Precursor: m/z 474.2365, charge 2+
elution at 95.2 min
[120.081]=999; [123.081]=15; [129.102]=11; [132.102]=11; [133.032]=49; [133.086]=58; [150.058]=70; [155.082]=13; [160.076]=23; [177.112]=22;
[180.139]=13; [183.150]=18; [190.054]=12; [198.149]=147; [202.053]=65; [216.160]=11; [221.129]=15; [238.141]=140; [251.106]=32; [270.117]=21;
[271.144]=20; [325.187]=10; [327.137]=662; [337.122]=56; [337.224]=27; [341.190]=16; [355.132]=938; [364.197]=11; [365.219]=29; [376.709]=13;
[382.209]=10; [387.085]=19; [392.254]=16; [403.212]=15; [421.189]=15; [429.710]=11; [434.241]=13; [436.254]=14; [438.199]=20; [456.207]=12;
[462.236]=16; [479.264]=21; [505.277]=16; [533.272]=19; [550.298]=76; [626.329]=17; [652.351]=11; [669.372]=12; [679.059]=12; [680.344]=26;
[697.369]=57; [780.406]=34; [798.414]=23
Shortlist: {"APGPINFTM": "almost certain, 99%"}
Modified residues: none | Molecular formula: C43H66N10O12S | Monoisotopic mass: 946.4582 Da | Precursor mass error: +0.2 ppm | Share of listed intensity explained: 36%
Assignments: imm F (120.081), y1 (150.058), y2 (251.106), int(PIN) (325.187), int(PGPI) (365.219), int(GPIN) (382.209), b5 (436.254), int(PGPIN) (479.264), b6-NH3 (533.272), b6 (550.298), int(PGPINF) (626.329), a7 (669.372), b7-NH3 (680.344), b7 (697.369), b8-H2O (780.406), b8 (798.414)

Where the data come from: The material is from Homo sapiens. Experimental condition: material: primary tumor tissue (colon); clinical group: mucinous adenocarcinoma; extract: HLA class I peptides (W6/32 immunoprecipitation). Sample preparation did not include digestion with a protease. Mass spectrometer used: Orbitrap Ascend.